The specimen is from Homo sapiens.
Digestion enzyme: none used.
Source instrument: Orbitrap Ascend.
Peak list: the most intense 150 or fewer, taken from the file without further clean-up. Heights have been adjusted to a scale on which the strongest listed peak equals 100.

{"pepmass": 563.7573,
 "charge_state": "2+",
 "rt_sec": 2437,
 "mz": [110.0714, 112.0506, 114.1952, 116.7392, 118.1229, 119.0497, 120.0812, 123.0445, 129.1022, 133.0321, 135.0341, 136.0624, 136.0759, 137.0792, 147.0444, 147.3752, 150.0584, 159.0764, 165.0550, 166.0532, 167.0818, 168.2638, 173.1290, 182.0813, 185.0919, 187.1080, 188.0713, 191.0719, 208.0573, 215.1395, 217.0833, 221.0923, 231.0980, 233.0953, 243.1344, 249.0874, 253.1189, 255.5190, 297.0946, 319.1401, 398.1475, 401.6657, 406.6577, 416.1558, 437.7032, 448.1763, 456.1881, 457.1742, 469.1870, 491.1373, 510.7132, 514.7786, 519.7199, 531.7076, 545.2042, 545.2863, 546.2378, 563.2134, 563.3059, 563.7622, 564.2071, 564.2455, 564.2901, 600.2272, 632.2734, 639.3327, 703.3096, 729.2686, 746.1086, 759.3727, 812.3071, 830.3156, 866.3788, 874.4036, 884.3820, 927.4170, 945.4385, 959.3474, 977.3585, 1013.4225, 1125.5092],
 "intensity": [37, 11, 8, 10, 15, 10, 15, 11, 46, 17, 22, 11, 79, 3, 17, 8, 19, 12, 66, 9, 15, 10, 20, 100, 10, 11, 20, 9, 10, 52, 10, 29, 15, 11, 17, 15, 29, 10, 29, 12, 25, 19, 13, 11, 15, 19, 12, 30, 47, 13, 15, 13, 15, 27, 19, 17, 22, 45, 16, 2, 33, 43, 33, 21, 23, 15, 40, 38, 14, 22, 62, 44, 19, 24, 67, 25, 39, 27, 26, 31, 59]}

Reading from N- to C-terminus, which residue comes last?
It is tyrosine (Y).

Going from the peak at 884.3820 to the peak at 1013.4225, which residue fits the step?
The step is 129.0405; glutamate (E) has residue mass 129.0426 and matches it.

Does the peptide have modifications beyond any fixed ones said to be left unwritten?
No, there is none to report.

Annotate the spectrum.
182.08 y1, 136.08 immonium Y, 884.38 y7, 215.14 a2, 945.44 b8, 1013.42 y8, 253.12 y2, 874.40 b7, 759.37 b6, 866.38 y7-H2O, 243.13 b2, 437.70 b7++, 137.08 immonium Y isotope, 563.76 precursor++

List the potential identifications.
LEKQMEDAY
Assignment confidence: 0.98
Likely co-fragmented peptide: MEHAMETM[+15.9949]M, 2+, precursor 563.71. Ions: 150.06 y1, 297.09 y2, 398.15 b3, 469.19 b4, 600.23 b5, 729.27 b6, 830.32 b7, 977.36 b8